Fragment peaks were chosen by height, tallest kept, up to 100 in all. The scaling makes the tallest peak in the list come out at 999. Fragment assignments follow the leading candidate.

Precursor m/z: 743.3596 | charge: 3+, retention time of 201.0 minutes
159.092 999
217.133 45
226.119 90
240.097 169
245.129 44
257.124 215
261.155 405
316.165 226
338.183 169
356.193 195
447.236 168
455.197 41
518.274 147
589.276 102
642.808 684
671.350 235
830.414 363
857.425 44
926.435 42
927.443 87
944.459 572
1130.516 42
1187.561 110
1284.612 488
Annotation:
261.155: y2 +NK
447.236: y3 +W
518.274: y4 +A
830.414: y7 +SPQ
1187.561: y10 +GWN
642.808: y11^2 +P
257.124: b2 +QQ
356.193: b3 +V
671.350: b6 +PFA
857.425: b7 +W
944.459: b8 +S
1284.612: b11 +PGW
240.097: b2-NH3
338.183: b3-H2O
927.443: b8-NH3
217.133: internal PF-CO
226.119: internal PQ
245.129: internal PF
316.165: internal PFA
589.276: internal PFAWS
159.092: W immonium
Best match: QQVPFAWSPGWNSPQAWNK (confidence 99%)
PTMs: none
Formula: C105H142N28O27
Explained intensity: 98%
Bonds covered: 11 of 18
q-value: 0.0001
From protein: NADH-quinone oxidoreductase subunit G (nuoG, Q88FH2)
Protein positions: 745-763
Organism: Pseudomonas putida
Order not shown by the fragments: P4-A6, G10-W11, S13-Q15, N18-K19

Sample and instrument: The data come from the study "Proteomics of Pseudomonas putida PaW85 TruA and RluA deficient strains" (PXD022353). Material from Pseudomonas putida KT2440 was analysed. Sample details: strain: PaW85 (KT2440 isogenic); material: whole cells; genotype: truA deletion; medium: M9 glucose + casamino acids; time: mid-log phase. Digestion enzyme: trypsin. Run on LTQ Orbitrap XL.